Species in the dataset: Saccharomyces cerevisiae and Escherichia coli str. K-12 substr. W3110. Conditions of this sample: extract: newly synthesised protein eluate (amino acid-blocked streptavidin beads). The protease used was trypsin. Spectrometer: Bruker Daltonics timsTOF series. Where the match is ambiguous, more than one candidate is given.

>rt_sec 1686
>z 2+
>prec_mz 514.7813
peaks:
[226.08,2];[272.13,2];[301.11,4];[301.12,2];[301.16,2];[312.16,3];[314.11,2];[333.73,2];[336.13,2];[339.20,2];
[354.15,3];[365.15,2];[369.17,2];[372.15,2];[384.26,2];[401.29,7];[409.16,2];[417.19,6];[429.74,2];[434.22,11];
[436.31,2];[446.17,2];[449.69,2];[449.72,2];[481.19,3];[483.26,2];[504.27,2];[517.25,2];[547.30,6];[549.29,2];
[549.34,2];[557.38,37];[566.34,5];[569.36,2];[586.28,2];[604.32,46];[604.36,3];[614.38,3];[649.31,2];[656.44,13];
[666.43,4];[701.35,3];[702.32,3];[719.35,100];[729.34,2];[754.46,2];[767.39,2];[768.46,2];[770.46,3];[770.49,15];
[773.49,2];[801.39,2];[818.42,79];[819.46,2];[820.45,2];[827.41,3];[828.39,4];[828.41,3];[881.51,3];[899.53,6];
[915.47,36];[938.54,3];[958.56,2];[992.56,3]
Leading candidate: IPVDGLC(+57.02)VR
Conf.: 99%
Other possibilities: n/a
Calculated monoisotopic mass: 1027.5485 Da | Matched intensity: 61% | Bonds covered: 6 of 8 | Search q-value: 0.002 | From protein: Aspartate-semialdehyde dehydrogenase (asd, P0A9R0) | Position in protein: 259-267 | Species: Escherichia coli | Residues the ladder does not order: C7-R9
Peaks accounted for:
272.13,int(VDG)
417.19,y3-NH3
434.22,y3
449.72,y8-NH3++
547.30,y4
604.32,y5
701.35,y6-H2O
702.32,y6-NH3
719.35,y6
801.39,y7-NH3
818.42,y7
915.47,y8